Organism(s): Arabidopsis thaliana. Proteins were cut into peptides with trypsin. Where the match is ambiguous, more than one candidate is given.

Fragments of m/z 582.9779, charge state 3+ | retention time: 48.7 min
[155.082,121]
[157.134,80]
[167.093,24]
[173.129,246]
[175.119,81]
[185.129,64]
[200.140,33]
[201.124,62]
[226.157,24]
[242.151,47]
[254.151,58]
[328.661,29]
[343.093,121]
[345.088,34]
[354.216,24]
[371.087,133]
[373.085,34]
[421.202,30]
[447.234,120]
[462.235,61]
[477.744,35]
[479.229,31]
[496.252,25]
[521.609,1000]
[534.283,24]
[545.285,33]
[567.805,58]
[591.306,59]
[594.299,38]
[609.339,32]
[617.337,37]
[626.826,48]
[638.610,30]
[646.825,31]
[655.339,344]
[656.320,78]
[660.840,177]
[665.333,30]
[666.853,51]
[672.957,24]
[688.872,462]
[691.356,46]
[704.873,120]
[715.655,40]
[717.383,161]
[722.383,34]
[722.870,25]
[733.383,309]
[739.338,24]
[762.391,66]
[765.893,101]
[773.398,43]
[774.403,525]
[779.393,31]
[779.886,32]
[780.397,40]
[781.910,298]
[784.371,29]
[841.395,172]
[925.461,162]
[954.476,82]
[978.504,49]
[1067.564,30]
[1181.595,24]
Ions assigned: y1 +R 175.119 | y4 +SAE 462.235 | y5 +H[Carbamidomethyl] 656.320 | y5^2+ 328.661 | y6 +Q 784.371 | y7 +G 841.395 | y7^2+ 421.202 | y8 +L 954.476 | y8^2+ 477.744 | y9 +L 1067.564 | y9^2+ 534.283 | y10 +N 1181.595 | y10^2+ 591.306 | y11^2+ +A 626.826 | y12^2+ +G 655.339 | y13^2+ +V 704.873 | y14^2+ +G 733.383 | y15^2+ +P 781.910 | y15^3+ 521.609 | y16^3+ +A 545.285 | b2 +IA 185.129 | b15^2+ 722.383 | y12-17^2+ 646.825 | y15-17^2+ 773.398 | a2 157.134 | int. PGV 254.151 | int. PGVGAN 496.252
Likeliest peptide: IAPGVGANLLGQH[Carbamidomethyl]SAER
Assignment confidence: 0.90
Mass error: -3.1 ppm; Share of listed intensity explained: 49%; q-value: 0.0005; Neutral mass: 1745.912 Da